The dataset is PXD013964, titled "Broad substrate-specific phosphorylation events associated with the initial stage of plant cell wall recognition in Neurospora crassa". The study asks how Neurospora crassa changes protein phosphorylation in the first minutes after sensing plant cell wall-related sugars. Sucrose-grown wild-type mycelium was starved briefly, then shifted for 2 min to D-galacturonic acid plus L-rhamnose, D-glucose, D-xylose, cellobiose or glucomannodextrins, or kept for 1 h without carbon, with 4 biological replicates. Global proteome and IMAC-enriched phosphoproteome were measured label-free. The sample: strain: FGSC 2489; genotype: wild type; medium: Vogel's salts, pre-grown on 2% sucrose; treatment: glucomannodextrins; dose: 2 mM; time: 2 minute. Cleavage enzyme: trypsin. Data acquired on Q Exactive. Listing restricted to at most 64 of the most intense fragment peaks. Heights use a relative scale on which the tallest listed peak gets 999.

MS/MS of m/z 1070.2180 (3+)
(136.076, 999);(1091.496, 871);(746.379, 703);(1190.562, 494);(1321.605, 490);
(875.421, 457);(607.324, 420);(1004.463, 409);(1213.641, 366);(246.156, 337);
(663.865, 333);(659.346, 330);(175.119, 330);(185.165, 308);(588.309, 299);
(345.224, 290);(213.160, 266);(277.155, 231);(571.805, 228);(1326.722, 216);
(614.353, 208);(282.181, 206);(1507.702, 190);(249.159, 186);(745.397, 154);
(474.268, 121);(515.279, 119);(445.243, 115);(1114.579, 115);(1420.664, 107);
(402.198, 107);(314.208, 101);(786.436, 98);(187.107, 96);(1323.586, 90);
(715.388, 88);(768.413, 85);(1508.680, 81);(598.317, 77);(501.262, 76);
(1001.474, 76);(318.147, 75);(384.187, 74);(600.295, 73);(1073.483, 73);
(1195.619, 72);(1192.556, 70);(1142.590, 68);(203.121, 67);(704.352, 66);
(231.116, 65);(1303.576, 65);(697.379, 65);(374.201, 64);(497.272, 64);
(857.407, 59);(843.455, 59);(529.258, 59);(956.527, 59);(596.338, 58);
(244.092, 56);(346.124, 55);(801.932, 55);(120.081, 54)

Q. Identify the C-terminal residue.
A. Arginine (R)

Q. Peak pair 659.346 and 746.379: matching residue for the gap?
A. The spacing comes out at 87.033. That corresponds to serine (S), residue mass 87.032.

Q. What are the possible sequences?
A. VITSGGVTAGLDAALYLVSVMVSEESANEVAR, high

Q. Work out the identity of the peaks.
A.
ion	m/z
imm(Y)	136.076
y10	1091.496
y7	746.379
y11	1190.562
y12	1321.605
y8	875.421
y9	1004.463
b14	1213.641
y2	246.156
y6	659.346
y1	175.119
a2	185.165
y5	588.309
y3	345.224
b2	213.160
LY internal	277.155
b15	1326.722
b7	614.353
y14	1507.702
LY-28 internal	249.159
y4	474.268
b6	515.279
y13	1420.664
b3	314.208
b9	786.436
VS internal	187.107
SVM internal	318.147
y10-18	1073.483
VM-28 internal	203.121
VM internal	231.116
b6-18	497.272
y8-18	857.407
b10	843.455
b7-18	596.338
NE internal	244.092
SEE internal	346.124

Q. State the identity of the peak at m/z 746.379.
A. The signal at m/z 746.379 is annotated y7: the last 7 residues (SANEVAR), charge 1+.

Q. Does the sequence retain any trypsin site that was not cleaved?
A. Count: 0.

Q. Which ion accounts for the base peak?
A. The peak at m/z 136.076 is the ion imm(Y), which here means the immonium ion of tyrosine.